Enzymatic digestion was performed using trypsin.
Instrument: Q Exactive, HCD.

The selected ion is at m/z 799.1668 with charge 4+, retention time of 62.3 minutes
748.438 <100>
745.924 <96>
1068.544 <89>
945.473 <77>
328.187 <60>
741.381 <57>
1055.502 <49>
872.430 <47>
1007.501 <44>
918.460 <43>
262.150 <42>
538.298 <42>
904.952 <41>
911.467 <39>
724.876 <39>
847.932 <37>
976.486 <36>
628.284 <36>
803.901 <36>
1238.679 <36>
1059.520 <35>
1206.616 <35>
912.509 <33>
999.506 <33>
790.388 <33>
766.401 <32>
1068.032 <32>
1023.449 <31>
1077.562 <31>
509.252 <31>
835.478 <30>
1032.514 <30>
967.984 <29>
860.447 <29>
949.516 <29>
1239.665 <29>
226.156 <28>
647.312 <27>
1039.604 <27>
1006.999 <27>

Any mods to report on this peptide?
Yes. Mods: oxidation on M16.

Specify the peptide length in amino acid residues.
Peptide length = 29 residues.

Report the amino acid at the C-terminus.
It is arginine (R).

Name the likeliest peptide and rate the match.
VVELPKTDEGLGFNVM[Oxidation]GGKEQNSPIYISR [99%]

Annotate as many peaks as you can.
internal-PK 226.16; y2 262.15; b3 328.19; y4 538.30; y13 2+ 724.88; b14-H2O 2+ 741.38; y6 748.44; y7 835.48; y15 2+ 847.93; y16 2+ 904.95; y25 3+ 918.46; y8 949.52; y18 2+ 1007.00; y18 2+ iso1 1007.50; b10 1068.54; y9 1077.56; y10 1206.62; b12 1238.68

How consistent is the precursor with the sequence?
m/z calculated: 799.1604. Resulting error: +8.0 ppm.

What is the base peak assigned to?
m/z 748.438 represents y6, namely the last 6 residues (PIYISR), charge 1+.

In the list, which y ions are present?
y2, y4, y6, y7, y8, y9, y10, y13, y15, y16, y18 and y25.

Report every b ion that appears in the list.
b3, b10 and b12.